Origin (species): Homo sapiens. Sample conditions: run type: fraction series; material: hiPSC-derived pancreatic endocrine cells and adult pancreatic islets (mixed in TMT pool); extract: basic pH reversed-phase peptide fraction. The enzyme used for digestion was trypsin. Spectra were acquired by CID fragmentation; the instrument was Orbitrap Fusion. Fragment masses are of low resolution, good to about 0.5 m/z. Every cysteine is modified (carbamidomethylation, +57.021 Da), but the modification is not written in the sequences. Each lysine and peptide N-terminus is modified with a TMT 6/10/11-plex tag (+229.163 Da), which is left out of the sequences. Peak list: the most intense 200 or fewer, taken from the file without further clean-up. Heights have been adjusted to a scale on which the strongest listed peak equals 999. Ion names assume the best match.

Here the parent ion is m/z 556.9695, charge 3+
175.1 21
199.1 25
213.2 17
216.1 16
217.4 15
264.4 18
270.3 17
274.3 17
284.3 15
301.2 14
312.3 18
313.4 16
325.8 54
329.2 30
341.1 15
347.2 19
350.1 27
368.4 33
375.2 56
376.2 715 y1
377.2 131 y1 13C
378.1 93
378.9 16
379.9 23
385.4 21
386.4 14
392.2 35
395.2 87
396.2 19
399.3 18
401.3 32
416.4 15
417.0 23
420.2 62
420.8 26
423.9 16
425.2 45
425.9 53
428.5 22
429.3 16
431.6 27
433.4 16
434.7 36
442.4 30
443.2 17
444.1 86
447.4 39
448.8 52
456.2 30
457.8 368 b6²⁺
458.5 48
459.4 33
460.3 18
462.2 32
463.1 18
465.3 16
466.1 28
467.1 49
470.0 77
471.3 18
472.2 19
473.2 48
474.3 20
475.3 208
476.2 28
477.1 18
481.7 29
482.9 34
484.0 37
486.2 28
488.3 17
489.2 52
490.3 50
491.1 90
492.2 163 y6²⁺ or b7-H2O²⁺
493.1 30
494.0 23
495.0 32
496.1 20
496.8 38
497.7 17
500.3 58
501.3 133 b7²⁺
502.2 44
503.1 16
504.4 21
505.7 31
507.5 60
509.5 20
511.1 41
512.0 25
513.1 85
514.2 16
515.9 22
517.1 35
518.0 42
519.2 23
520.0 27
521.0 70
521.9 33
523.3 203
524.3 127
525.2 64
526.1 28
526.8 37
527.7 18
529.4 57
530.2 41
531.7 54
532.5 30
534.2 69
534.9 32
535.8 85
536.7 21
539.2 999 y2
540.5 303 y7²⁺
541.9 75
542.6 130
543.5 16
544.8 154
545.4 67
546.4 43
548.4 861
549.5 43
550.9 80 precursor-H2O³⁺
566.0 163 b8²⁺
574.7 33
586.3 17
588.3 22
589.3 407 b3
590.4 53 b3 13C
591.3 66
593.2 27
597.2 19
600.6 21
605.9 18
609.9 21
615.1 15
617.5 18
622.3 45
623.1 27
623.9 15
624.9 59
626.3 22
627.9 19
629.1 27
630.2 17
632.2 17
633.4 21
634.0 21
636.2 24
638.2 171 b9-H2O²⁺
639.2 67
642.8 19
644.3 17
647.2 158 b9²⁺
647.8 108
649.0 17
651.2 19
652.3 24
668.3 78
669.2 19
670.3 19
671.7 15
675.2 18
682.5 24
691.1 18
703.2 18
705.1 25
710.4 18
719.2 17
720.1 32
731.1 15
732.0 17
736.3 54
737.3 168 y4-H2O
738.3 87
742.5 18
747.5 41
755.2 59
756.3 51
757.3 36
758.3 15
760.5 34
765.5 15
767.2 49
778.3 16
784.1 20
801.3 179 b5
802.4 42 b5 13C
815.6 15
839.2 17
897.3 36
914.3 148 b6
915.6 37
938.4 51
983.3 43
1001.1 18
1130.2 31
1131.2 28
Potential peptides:
- DMIPDLSEYK [very strong, 99%]
Modifications: only the fixed ones
Monoisotopic mass: 1667.8846 Da
Precursor error: +1.2 ppm
Explained intensity: 37%
Taxon: Homo sapiens
Observed mass: 1667.887 Da
Residues the ladder does not order: D1-I3, P4-D5